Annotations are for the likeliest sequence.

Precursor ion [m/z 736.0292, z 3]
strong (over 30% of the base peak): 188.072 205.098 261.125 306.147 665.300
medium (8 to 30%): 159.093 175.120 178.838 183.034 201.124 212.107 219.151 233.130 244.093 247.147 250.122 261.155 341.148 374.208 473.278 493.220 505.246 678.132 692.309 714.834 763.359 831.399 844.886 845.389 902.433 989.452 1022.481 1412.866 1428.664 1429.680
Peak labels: imm W 159.093 | y_1 205.098 | a_2 219.151 | b_2 247.147 | y_2 306.147 | PDQ internal 341.148 | PYI internal 374.208 | VPYI internal 473.278 | b_12 2+ 665.300 | b_13 2+ 714.834 | b_14 2+ 763.359 | b_15 2+ 844.886 | b_15 2+ isotope 845.389 | b_9 989.452 | b_13 1428.664
Match: VFC[Carbamidomethyl]PGPHGHPDQVPYIVTW
ID confidence: 90%
Modifications: carbamidomethylation on C3
Molecular formula: C104H144N26O26S
Calculated mass: 2205.0466 Da
Precursor mass error: +8.7 ppm
Cleavages seen: 8 of 18

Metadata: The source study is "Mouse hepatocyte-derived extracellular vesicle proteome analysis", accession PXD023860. The sample derives from Mus musculus. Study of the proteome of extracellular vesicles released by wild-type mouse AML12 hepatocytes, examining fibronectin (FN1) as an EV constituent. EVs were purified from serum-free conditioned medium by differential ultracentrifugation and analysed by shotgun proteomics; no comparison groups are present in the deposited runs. The proteins had been digested by trypsin. Acquisition instrument: Q Exactive.